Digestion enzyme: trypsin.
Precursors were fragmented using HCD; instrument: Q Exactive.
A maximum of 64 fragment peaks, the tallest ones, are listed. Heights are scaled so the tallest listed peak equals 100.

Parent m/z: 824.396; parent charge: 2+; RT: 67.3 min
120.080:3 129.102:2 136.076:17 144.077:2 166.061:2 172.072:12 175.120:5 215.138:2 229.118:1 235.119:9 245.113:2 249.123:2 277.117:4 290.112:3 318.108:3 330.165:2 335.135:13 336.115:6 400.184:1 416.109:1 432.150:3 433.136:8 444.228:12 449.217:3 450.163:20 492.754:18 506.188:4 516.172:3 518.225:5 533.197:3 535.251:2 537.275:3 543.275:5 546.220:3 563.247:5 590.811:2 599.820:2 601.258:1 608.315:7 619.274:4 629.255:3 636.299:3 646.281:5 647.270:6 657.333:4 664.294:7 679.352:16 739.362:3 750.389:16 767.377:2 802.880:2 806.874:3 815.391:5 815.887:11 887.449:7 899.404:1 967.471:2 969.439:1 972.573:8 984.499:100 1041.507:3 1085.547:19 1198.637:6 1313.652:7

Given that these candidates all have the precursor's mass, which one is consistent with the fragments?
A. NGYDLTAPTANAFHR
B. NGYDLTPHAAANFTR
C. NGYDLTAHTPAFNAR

B
b and y ions with a match: 15 for A, 22 for B and 15 for C.

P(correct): 0.99
Peak labels: 120.080 Imm-F, 136.076 Imm-Y, 144.077 a2, 172.072 b2, 175.120 y1, 215.138 internal LT, 229.118 internal DL, 235.119 internal PH, 249.123 internal FT, 318.108 b3-NH3, 330.165 internal DLT, 335.135 b3, 432.150 b4-H2O, 433.136 b4-NH3, 444.228 y8++, 450.163 b4, 492.754 y9++, 535.251 a5, 537.275 y4, 543.275 y10++, 546.220 b5-NH3, 563.247 b5, 590.811 y11-H2O++, 599.820 y11++, 608.315 y5, 636.299 a6, 646.281 b6-H2O, 647.270 b6-NH3, 657.333 y12++, 664.294 b6, 679.352 y6, 750.389 y7, 767.377 y14++, 815.391 precursor-H2O++, 815.887 precursor-NH3++, 887.449 y8, 967.471 y9-NH3, 969.439 b9, 984.499 y9, 1085.547 y10, 1198.637 y11, 1313.652 y12